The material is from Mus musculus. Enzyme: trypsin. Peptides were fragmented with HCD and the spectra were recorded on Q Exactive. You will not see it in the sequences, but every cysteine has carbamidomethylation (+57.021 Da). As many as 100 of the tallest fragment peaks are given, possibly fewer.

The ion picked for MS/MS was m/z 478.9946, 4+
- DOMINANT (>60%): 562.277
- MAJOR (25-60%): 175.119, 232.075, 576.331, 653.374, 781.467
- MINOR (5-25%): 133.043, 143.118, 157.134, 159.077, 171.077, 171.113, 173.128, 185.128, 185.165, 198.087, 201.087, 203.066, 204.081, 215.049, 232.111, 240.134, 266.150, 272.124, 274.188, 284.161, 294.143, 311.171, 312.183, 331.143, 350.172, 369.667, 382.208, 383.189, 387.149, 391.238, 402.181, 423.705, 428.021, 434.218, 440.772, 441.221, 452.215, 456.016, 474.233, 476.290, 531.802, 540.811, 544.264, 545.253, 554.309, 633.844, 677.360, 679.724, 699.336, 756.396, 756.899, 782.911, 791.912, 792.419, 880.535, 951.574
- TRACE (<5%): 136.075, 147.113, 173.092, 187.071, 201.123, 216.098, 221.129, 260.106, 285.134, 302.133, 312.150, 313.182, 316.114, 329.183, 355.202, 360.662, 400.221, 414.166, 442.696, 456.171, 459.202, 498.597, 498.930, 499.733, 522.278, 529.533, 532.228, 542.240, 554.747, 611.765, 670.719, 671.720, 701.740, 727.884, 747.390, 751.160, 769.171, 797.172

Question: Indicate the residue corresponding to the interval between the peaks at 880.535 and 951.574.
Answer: The match is alanine (A): gap 71.039, residue mass 71.037.

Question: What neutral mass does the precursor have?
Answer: From (m/z − 1.00728) × 4 we get 1911.949 Da.

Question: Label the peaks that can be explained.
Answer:
- immonium C(cam), 133.043
- y1, 175.119
- a2, 204.081
- b2, 232.075
- int(AEA), 272.124
- int(DAE), 316.114
- int(VAGT), 329.183
- b3, 331.143
- int(DAEA), 387.149
- y6^2, 391.238
- b4, 402.181
- y7^2, 440.772
- y3, 441.221
- b5, 459.202
- y8^2, 476.290
- y9-H2O^2, 531.802
- y9^2, 540.811
- b6-H2O, 542.240
- y4, 554.309
- y10^2, 576.331
- y11^2, 633.844
- y5, 653.374
- y12^2, 677.360
- y13^2, 727.884
- y14-H2O^2, 747.390
- y14^2, 756.396
- y14^2+i, 756.899
- y6, 781.467
- y15-H2O^2, 782.911
- y15^2, 791.912
- y15^2+i, 792.419
- y7, 880.535
- y8, 951.574

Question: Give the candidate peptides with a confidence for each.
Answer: ACVAGTSDAEAVKVLEHR
Assignment confidence: almost certain, 99%

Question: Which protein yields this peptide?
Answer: Kinectin (Ktn1, Q61595), residues 1080 to 1097; number of other genes with the same peptide: 1.

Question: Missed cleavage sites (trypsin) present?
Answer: Cleavage did not occur after K13; the total is 1.

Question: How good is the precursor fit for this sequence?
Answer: The theoretical m/z is 478.9941, which gives an error of +1.1 ppm.